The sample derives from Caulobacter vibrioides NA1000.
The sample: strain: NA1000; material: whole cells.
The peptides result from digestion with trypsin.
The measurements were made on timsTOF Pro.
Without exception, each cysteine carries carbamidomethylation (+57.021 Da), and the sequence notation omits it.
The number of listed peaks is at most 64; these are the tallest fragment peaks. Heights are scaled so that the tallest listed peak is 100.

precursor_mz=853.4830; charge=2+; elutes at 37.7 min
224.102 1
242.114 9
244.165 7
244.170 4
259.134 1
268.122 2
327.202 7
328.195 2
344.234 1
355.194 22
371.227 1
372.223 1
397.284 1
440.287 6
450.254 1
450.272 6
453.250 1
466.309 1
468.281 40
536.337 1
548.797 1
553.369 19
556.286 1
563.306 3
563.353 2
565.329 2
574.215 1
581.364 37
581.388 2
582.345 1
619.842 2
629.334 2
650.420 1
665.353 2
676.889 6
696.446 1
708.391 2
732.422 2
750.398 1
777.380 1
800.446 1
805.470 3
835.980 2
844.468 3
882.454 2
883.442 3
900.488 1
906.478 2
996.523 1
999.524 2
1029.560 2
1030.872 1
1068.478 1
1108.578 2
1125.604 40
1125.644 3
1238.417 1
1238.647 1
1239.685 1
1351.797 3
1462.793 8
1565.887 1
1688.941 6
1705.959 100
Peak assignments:
b3-18	224.102
b3	242.114
y2	244.165
a4	327.202
b4	355.194
SGIL internal	371.227
a5	440.287
b5-18	450.272
b5	468.281
a6	553.369
y10^2	563.306
b6-18	563.353
b6	581.364
y11^2	619.842
y5	629.334
precursor-18^2	844.468
y8	900.488
y10-17	1108.578
y10	1125.604
b14	1462.793
precursor	1705.959
Match: PSGILIPQTAVNRDPK [90%]
Error: -0.5 ppm
Share of listed intensity explained: 79%
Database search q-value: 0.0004
Taxon: Caulobacter vibrioides
Peptide ends: one end was not made by the enzyme
Stretches of unproven order: P1-G3, P7-Q8, T9-V11, N12-D14, P15-K16